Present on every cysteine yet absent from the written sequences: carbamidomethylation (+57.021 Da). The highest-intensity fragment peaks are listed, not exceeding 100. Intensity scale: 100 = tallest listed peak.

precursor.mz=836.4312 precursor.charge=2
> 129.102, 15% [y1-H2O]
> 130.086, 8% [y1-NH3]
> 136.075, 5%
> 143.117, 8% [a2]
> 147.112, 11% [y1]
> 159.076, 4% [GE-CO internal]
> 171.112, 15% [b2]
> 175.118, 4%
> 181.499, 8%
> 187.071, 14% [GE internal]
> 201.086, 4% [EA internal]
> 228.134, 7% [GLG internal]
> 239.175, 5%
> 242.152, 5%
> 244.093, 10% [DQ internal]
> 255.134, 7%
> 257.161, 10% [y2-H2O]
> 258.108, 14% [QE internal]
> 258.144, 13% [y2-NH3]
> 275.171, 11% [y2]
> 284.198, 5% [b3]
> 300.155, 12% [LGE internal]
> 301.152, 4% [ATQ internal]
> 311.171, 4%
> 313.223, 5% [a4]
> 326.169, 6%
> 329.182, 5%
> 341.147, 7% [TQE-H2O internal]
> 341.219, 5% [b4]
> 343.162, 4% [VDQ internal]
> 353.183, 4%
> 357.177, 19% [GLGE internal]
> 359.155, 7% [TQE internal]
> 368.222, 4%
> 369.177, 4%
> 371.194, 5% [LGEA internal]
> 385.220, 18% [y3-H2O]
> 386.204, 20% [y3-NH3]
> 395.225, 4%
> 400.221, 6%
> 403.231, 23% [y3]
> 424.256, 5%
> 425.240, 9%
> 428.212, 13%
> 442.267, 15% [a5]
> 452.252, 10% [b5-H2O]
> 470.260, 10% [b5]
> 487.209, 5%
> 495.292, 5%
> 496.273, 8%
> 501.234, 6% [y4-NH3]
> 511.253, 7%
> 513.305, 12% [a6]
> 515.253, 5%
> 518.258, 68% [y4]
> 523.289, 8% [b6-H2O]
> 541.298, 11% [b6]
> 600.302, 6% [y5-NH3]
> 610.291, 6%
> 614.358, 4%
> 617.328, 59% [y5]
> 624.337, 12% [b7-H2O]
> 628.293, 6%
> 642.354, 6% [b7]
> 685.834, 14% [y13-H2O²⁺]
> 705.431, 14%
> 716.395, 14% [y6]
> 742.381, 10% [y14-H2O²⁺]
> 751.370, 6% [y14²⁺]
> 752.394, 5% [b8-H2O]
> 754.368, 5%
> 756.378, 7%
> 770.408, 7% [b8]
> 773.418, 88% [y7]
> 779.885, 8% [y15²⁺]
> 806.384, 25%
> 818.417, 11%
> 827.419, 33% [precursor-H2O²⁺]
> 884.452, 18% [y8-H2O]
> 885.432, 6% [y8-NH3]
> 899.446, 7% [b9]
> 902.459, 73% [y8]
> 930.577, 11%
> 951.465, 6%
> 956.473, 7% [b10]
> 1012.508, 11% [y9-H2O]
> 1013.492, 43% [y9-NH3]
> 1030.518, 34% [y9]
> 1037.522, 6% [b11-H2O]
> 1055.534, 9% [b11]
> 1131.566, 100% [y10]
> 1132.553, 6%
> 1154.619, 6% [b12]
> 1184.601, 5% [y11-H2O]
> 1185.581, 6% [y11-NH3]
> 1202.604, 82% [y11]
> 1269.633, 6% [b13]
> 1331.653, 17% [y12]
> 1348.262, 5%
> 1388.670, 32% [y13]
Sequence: LGLGEATQEGVVDQQK (almost certain)
Mods: none
Formula: C70H118N20O27
Precursor mass error: +0.2 ppm
Matched intensity: 83%
Bonds covered: 15 of 15
Precursor neutral mass: 1670.848 Da

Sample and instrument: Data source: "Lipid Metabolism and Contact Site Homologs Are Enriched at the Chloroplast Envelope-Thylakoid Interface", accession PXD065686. Sample species: Lathyrus oleraceus. Experimental condition: material: chloroplast membrane fraction; extract: sucrose gradient membrane fraction, in-gel tryptic digest. Protein digestion was performed with trypsin. Instrument used: Orbitrap Eclipse.